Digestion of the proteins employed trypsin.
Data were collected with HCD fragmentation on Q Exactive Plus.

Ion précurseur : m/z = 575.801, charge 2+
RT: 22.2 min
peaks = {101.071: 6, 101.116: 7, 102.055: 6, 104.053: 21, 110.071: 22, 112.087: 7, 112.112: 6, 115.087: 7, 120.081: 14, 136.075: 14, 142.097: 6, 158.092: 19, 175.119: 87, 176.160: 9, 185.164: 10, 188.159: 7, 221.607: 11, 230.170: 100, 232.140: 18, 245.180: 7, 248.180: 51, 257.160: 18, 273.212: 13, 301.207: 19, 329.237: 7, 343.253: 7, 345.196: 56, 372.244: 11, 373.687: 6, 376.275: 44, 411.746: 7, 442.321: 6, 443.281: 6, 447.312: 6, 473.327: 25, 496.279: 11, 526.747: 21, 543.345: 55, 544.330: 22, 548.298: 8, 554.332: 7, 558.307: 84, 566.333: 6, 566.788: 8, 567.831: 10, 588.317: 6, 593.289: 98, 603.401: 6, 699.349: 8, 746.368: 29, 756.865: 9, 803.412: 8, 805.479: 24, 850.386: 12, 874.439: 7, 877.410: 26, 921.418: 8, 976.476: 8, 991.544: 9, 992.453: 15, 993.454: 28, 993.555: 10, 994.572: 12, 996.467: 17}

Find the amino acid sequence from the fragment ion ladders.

The precursor's neutral mass is 1149.587 Da, given m/z 575.801 and charge 2+.

y ions: C-terminus first, starting mass water plus a proton (19.018):
y1 175.119: +156.101 = R
y 593.289: +418.170 = residues not identified by this step
y 850.386: +257.097 = a gap, perhaps A + W, or C(+57.02) + P, or E + Q
Delta (MH+ - last y): 300.21 = A with the terminal +229.16

In the b series, reading runs from the N-terminus and begins at a proton (1.007):
b1 301.207: +300.200 = A with the terminal +229.16
b2 372.244: +71.037 = A
b3 443.281: +71.037 = A
b4 558.307: +115.026 = D
b6 746.368: +188.061 = a gap, perhaps G + M, or S + T
b7 877.410: +131.042 = M
b8 976.476: +99.066 = V
MH+ - H2O - last b ion: 156.11 = R

From these steps alone: (+229.16)-AAAD<188.061>MVR.

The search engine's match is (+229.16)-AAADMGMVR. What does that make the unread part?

188.061: MG, 188.062 by calculation
Peptide mass: 1149.584 Da (calculated).

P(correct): 99%
Fragment matches: 104.053 = M immonium, 112.087 = R-NH3 immonium, 158.092 = y1-NH3, 175.119 = y1, 230.170 = cleaved tag, 257.160 = y2-NH3, 273.212 = a1, 301.207 = b1, 372.244 = b2, 443.281 = b3, 558.307 = b4, 566.788 = parent-H2O^2, 593.289 = y5, 746.368 = b6, 850.386 = y8, 877.410 = b7, 976.476 = b8